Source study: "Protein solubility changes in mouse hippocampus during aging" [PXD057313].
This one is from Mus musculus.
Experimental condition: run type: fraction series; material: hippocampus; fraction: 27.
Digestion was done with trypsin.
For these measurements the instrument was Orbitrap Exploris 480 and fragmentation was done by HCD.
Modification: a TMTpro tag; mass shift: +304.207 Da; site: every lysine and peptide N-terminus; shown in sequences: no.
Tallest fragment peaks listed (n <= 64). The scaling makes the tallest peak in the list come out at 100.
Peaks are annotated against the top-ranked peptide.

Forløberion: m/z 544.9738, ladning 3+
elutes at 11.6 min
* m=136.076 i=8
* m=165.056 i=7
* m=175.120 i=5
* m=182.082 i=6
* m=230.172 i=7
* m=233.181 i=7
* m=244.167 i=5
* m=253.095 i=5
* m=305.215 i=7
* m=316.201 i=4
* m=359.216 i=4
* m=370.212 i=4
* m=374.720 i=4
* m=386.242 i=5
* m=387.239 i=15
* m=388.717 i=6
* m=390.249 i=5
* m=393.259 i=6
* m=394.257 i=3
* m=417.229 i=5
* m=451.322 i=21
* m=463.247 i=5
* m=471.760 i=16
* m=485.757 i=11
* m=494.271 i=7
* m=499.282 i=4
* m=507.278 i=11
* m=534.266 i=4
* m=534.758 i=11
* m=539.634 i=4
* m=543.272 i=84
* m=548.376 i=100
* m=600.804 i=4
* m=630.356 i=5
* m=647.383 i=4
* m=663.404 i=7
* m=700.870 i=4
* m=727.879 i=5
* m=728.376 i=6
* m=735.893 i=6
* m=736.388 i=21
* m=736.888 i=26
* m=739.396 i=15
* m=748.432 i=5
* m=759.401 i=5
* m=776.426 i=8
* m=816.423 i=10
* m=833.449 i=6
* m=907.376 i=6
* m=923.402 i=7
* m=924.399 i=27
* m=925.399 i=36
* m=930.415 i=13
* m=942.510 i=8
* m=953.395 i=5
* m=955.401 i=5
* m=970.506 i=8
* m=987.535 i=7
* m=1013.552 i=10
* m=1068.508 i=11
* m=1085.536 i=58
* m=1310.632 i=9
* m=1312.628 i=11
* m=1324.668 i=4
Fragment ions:
  451.322 y1
  548.376 y2
  663.404 y3
  647.383 b3
  776.426 b4
  388.717 b4^2+
  833.449 b5
  417.229 b5^2+
  970.506 b6
  485.757 b6^2+
  1085.536 b7
  543.272 b7^2+
  630.356 b3-NH3
  759.401 b4-NH3
  816.423 b5-NH3
  1068.508 b7-NH3
  534.266 b7-H2O^2+
  534.758 b7-NH3^2+
  748.432 a4
  942.510 a6
  253.095 int(HD)
  305.215 whole tag
Top hit: RGEEGHDPK
Estimated probability: 0.99
Next best: nothing close
PTMs: only the fixed ones
Chemical formula: C57[13C]14H115N17[15N]4O22
Precursor error: +7.3 ppm
Backbone bonds with an ion: 6 of 8
From protein: Heterogeneous nuclear ribonucleoprotein A3 (Hnrnpa3, Q8BG05)
Precursor neutral mass: 1631.900 Da
Order taken from the database: R1-E3